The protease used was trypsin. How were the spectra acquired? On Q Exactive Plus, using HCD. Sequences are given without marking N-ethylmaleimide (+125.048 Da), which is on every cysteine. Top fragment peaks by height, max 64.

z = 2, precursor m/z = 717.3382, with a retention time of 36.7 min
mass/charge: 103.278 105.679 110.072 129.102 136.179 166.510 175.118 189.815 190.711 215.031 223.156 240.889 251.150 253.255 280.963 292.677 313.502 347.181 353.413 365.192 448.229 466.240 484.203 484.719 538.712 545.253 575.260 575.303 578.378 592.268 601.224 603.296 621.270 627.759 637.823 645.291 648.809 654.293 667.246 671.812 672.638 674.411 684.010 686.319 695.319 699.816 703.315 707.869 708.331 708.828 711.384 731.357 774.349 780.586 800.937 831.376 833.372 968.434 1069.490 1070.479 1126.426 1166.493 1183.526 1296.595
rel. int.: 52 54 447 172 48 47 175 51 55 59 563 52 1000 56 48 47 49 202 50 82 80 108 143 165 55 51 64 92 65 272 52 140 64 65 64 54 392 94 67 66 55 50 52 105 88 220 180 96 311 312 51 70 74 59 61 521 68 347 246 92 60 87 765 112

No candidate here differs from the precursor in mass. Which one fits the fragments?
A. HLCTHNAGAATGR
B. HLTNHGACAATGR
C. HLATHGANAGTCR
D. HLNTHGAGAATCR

The answer is D.

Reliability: 99%
Annotation: 175.118: y1; 575.260: y4; 703.315: y6; 774.349: y7; 831.376: y8; 968.434: y9; 484.719: y9²⁺; 1069.490: y10; 1183.526: y11; 592.268: y11²⁺; 648.809: y12²⁺; 251.150: b2; 365.192: b3; 466.240: b4; 603.296: b5; 731.357: b7; 1166.493: y11-NH3; 347.181: b3-H2O; 448.229: b4-H2O; 621.270: b12-H2O²⁺; 223.156: a2; 575.303: a5; 708.331: prec-H2O²⁺; 708.828: prec-NH3²⁺; 110.072: imm(H)